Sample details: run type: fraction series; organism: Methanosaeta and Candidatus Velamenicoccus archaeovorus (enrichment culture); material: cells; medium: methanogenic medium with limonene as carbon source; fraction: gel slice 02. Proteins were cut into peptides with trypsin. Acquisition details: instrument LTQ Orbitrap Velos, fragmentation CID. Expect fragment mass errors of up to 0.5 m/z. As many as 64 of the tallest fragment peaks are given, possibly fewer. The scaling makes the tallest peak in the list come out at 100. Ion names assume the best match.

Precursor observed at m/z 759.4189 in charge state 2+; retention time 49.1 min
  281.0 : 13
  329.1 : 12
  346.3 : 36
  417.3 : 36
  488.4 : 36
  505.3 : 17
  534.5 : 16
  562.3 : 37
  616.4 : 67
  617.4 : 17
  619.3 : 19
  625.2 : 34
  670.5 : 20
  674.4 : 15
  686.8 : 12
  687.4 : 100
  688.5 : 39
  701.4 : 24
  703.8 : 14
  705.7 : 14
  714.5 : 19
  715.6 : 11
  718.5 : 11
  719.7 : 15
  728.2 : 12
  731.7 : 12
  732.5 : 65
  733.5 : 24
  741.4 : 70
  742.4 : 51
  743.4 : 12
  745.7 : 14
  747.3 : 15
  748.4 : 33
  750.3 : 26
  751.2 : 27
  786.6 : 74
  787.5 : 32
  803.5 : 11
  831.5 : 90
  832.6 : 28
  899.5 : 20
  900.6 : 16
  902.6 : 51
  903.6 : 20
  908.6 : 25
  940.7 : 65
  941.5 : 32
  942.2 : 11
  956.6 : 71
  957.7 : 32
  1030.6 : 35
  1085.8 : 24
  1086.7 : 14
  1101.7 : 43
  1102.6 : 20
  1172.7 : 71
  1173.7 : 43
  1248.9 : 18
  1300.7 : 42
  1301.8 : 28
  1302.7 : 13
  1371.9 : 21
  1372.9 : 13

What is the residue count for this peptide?
15 residues in total.

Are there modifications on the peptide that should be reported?
None.

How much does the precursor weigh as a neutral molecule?
M = (m/z − 1.00728) × 2 = 1516.823 Da.

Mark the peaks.
346.3 y3
417.3 y4
488.4 y5
616.4 y6
687.4 y7
786.6 y8
899.5 y9
956.6 y10
1085.8 y11
1248.9 y12
625.2 y12²⁺
674.4 y13²⁺
562.3 b5
619.3 b6
732.5 b7
831.5 b8
902.6 b9
1030.6 b10
1101.7 b11
1172.7 b12
1300.7 b13
1371.9 b14
714.5 b7-H2O
534.5 y11-H2O²⁺ or a5
750.3 precursor-H2O²⁺
617.4 y6 iso1
688.5 y7 iso1
715.6 b7-H2O iso1
733.5 b7 iso1
787.5 y8 iso1
832.6 b8 iso1
903.6 b9 iso1
957.7 y10 iso1
1086.7 y11 iso1
1102.6 b11 iso1
1173.7 b12 iso1
1301.8 b13 iso1
1372.9 b14 iso1

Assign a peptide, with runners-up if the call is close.
GIVYEGIVAQAAQAK
P(correct): 99%

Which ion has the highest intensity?
The peak at m/z 687.4 is y7: the last 7 residues (AQAAQAK), charge 1+.

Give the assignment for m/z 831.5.
What appears at m/z 831.5 is b8, namely the first 8 residues (GIVYEGIV), charge 1+.

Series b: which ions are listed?
b5, b6, b7, b8, b9, b10, b11, b12, b13 and b14.

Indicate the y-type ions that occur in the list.
y3, y4, y5, y6, y7, y8, y9, y10, y11, y12 and y13.